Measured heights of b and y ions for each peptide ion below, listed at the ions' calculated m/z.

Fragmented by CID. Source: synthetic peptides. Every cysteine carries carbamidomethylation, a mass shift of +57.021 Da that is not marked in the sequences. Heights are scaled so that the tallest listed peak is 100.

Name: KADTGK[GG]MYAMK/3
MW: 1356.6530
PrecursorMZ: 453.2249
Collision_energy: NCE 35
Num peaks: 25
147.113 14 y1
175.099 4 y3++
200.139 5 b2
256.630 5 y4++
278.153 20 y2
315.166 37 b3
322.151 11 y5++
349.190 60 y3
358.190 51 b6++
423.711 40 b7++
443.220 35 y6++
471.730 15 y7++
473.235 20 b5
505.242 22 b8++
512.254 93 y4
522.254 59 y8++
540.761 22 b9++
579.768 19 y9++
606.281 50 b10++
615.286 33 y10++
643.294 100 y5
715.373 13 b6
846.414 4 b7
1009.477 1 b8
1080.514 1 b9

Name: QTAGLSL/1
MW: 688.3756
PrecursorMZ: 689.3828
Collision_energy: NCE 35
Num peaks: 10
219.134 4 y2
230.114 9 b2
301.151 7 b3
332.218 2 y3
358.172 9 b4
389.239 4 y4
460.277 30 y5
471.256 100 b5
558.288 48 b6
561.324 7 y6

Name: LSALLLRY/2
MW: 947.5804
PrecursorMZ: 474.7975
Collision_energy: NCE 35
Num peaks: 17
182.081 45 y1
201.123 24 b2
272.160 19 b3
338.182 35 y2
339.221 8 y5++
374.739 8 y6++
384.261 66 b7++
385.245 45 b4
418.255 3 y7++
451.266 100 y3
498.329 41 b5
564.350 88 y4
611.413 16 b6
677.434 33 y5
748.472 67 y6
767.514 83 b7
835.504 12 y7

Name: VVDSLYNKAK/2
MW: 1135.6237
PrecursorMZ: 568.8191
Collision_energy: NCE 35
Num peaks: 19
199.144 20 b2
218.150 5 y2
314.171 12 b3
368.721 2 y6++
401.203 6 b4
412.237 1 y7++
460.288 36 y4
469.751 20 y8++
495.766 17 b9++
514.287 28 b5
519.285 14 y9++
623.351 91 y5
677.350 10 b6
736.435 14 y6
823.467 25 y7
919.488 12 b8
938.494 100 y8
990.525 10 b9
1037.563 2 y9

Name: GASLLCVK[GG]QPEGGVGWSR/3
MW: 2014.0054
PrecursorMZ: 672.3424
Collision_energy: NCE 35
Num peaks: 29
262.151 4 y2
329.182 4 b4
424.206 6 y8++
442.266 11 b5
448.230 5 y3
472.733 100 y9++
505.252 19 y4
536.284 45 b9++
584.811 4 b10++
602.297 7 b6
604.320 3 y5
649.332 7 b11++
657.831 27 y11++
661.342 7 y6
701.365 11 b7
706.354 1 b13++
707.365 20 y12++
718.363 18 y7
755.888 6 b14++
784.398 3 b15++
787.381 70 y13++
843.923 45 y14++
847.406 3 y8
877.438 2 b16++
900.465 5 y15++
943.503 28 b8
944.458 53 y9
1071.562 22 b9
1072.517 13 y10

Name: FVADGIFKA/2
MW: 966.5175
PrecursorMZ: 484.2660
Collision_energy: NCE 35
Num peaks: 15
218.150 4 y2
247.144 31 b2
318.181 6 b3
365.218 6 y3
410.732 1 y8++
433.208 9 b4
439.742 35 b8++
478.302 2 y4
535.324 10 y5
603.314 12 b6
650.351 12 y6
721.388 100 y7
750.382 20 b7
820.456 3 y8
878.477 3 b8